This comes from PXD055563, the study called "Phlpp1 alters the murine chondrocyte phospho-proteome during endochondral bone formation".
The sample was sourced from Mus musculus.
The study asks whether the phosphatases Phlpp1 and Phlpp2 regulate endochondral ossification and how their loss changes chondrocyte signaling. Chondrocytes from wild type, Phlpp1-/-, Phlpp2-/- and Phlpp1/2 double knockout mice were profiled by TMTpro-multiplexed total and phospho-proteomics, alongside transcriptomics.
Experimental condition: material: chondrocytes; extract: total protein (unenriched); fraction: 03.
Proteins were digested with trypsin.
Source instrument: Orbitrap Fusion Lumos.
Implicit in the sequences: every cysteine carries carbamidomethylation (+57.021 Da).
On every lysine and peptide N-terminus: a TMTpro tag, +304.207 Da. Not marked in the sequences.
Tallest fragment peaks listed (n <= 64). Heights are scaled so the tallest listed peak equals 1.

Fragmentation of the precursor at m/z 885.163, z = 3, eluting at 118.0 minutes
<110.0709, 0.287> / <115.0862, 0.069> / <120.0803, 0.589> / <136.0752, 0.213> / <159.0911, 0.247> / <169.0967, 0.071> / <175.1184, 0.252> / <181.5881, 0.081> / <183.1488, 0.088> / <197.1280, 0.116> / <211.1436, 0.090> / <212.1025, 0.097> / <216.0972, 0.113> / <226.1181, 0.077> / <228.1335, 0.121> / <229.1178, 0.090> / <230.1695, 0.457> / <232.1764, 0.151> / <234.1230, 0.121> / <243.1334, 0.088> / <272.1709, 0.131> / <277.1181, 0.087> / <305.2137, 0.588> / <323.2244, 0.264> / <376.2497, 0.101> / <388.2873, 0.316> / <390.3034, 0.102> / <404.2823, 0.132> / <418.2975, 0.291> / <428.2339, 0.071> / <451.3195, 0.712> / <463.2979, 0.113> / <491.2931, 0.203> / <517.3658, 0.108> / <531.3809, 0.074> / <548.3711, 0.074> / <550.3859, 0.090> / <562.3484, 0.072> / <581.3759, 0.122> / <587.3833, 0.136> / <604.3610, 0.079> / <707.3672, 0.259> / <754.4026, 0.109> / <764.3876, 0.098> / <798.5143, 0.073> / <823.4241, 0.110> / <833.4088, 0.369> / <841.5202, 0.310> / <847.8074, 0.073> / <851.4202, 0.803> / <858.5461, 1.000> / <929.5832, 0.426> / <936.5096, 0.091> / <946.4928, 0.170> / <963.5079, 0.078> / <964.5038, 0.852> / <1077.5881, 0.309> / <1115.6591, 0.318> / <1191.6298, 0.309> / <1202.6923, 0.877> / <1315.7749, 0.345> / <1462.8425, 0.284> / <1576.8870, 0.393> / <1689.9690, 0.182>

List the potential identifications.
#1 WTDGSIINFISWAPGKPR (secure)

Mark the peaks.
F immonium (120.0803); W immonium (159.0911); int AP (169.0967); y1 (175.1184); int APG (226.1181); int IN (228.1335); y2 (272.1709); whole tag (305.2137); a1 (463.2979); b1 (491.2931); int PGK (587.3833); b3 (707.3672); b4 (764.3876); a5 (823.4241); b5-H2O (833.4088); y5-NH3 (841.5202); b5 (851.4202); y5 (858.5461); y6 (929.5832); a6 (936.5096); b6-H2O (946.4928); b6 (964.5038); b7 (1077.5881); y7 (1115.6591); b8 (1191.6298); y8 (1202.6923); y9 (1315.7749); y10 (1462.8425); y11 (1576.8870); y12 (1689.9690)

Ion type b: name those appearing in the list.
b1, b3, b4, b5, b6, b7 and b8.